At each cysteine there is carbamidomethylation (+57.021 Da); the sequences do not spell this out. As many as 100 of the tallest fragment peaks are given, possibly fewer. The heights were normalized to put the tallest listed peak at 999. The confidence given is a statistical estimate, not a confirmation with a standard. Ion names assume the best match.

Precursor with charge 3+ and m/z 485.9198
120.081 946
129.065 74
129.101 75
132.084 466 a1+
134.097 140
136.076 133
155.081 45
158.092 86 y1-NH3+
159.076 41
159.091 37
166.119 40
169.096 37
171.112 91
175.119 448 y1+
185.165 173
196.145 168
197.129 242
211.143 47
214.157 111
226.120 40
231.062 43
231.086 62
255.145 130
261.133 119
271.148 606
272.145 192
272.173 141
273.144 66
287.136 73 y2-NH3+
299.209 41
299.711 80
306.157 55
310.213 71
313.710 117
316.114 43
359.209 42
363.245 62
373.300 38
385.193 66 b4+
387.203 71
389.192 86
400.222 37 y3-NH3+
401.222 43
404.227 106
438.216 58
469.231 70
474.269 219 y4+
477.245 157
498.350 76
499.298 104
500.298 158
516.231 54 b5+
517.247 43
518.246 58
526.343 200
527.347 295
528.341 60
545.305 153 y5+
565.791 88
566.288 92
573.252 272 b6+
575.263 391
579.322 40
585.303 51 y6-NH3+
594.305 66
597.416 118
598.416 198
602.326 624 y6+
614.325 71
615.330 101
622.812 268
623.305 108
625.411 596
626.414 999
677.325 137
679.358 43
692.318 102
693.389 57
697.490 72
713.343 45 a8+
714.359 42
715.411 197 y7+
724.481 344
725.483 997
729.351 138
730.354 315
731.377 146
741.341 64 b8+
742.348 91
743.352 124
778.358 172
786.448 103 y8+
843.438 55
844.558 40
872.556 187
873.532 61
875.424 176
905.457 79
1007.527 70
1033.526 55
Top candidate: [Dimethyl]-MGPAMGPALGAGIER, 0.90
PTMs: dimethylation on the N-terminus
Explained intensity: 19%
Bonds covered: 9 of 14
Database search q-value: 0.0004
Species: Mus musculus
Measured neutral mass: 1454.738 Da

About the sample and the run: Sample from Mus musculus. The sample: strain: C57BL/6; material: primary cortical neurons (embryonic, 7 days in vitro); medium: neurobasal medium with B27; extract: N-terminal peptide enrichment (TAILS); fraction: fraction 2. Enzyme: trypsin. Instrument used: LTQ Orbitrap. Fragmentation used: HCD.